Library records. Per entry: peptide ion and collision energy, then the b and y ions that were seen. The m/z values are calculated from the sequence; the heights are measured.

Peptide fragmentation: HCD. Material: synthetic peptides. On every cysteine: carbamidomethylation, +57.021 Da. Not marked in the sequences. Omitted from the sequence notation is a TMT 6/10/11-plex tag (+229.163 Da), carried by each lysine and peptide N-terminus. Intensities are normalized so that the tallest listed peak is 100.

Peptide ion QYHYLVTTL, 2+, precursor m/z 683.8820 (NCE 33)
233.150/9%(y2)  334.197/3%(y3)  358.229/2%(b1)  411.211/100%(b4^2+)  467.753/88%(b5^2+)
517.287/34%(b6^2+)  521.292/5%(b2)  567.811/6%(b7^2+)  618.335/3%(b8^2+)  658.351/24%(b3)
821.414/10%(b4)  934.498/9%(b5)  1033.567/6%(b6)

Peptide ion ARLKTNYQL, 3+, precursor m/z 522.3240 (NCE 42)
132.102/67%(y1)  229.158/42%(b2^2+)  260.160/17%(y2)  301.207/22%(b1)  423.224/3%(y3)
457.308/19%(b2)  464.329/6%(b4^2+)  514.853/28%(b5^2+)  570.393/22%(b3)  571.874/100%(b6^2+)
632.882/6%(y8^2+)  653.406/36%(b7^2+)  717.435/8%(b8^2+)  995.572/6%(y6)  1108.656/6%(y7)

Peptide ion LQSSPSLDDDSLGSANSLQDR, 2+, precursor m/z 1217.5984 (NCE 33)
175.119/100%(y1)  290.146/9%(y2)  343.254/81%(b1)  418.204/10%(y3)  471.313/75%(b2)
531.289/8%(y4)  558.345/50%(b3)  618.321/12%(y5)  645.377/89%(b4)  732.363/9%(y6)
742.430/1%(b5)  803.401/8%(y7)  829.462/10%(b6)  890.433/6%(y8)  895.414/3%(y17^2+)
942.546/12%(b7)  947.454/18%(y9)  1057.573/38%(b8)  1060.538/6%(y10)  1147.570/63%(y11)
1172.600/28%(b9)  1262.597/29%(y12)  1287.627/34%(b10)  1374.659/4%(b11)  1377.624/22%(y13)
1487.743/5%(b12)  1492.651/6%(y14)  1544.764/2%(b13)  1605.735/1%(y15)  1631.796/1%(b14)
1692.767/1%(y16)  1702.833/1%(b15)  1789.820/8%(y17)  1876.852/1%(y18)  1963.884/1%(y19)

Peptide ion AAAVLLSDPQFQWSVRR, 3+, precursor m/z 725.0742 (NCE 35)
175.119/12%(y1)  301.207/6%(b1)  372.244/7%(b2)  443.282/13%(b3)  489.767/2%(y7^2+)
517.320/1%(y4)  542.350/22%(b4)  553.796/1%(y8^2+)  602.323/100%(y9^2+)  655.434/21%(b5)
703.400/2%(y5)  768.518/8%(b6)  816.436/2%(y13^2+)  831.458/1%(y6)  855.550/3%(b7)
901.489/1%(y15^2+)  937.008/1%(y16^2+)  970.577/31%(b8)  978.527/3%(y7)  1000.052/2%(b16^2+)
1203.638/4%(y9)

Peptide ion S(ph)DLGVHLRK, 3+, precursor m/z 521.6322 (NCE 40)
266.692/3%(y2^2+)  323.234/9%(y3^2+)  376.276/32%(y1)  391.764/12%(y4^2+)  397.169/5%(b1)
441.298/4%(y5^2+)  459.718/6%(b6^2+)  469.809/17%(y6^2+)  512.195/13%(b2)  526.351/100%(y7^2+)
532.377/2%(y2)  583.864/12%(y8^2+)  625.280/3%(b3)  682.301/6%(b4)  781.369/9%(b5)